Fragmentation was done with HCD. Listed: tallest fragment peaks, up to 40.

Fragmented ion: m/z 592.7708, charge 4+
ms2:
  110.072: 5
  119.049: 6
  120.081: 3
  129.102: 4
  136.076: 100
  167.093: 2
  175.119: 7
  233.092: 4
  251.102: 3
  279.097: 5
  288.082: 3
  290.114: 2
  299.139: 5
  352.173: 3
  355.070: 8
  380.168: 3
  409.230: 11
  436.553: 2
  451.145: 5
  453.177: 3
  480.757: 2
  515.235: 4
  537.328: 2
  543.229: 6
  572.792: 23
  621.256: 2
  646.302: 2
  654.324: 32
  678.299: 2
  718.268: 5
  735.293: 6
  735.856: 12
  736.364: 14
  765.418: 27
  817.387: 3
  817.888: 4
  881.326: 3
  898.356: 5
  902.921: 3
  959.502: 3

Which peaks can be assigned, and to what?
110.072 -> imm(H); 136.076 -> imm(Y); 175.119 -> y1; 251.102 -> a2; 279.097 -> b2; 288.082 -> internal DGD; 380.168 -> internal GQGH; 409.230 -> y3; 436.553 -> y11+++; 451.145 -> b4; 537.328 -> y4; 572.792 -> y10++; 621.256 -> b6; 654.324 -> y11++; 718.268 -> b7-NH3; 735.293 -> b7; 735.856 -> y12++; 736.364 -> y12++ iso1; 765.418 -> y6; 817.387 -> y13++; 817.888 -> y13++ iso1; 881.326 -> b8-NH3; 898.356 -> b8; 902.921 -> y15++; 959.502 -> y8

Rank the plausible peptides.
YDGDIGNYYYGQGHPMKPHR, secure, 99%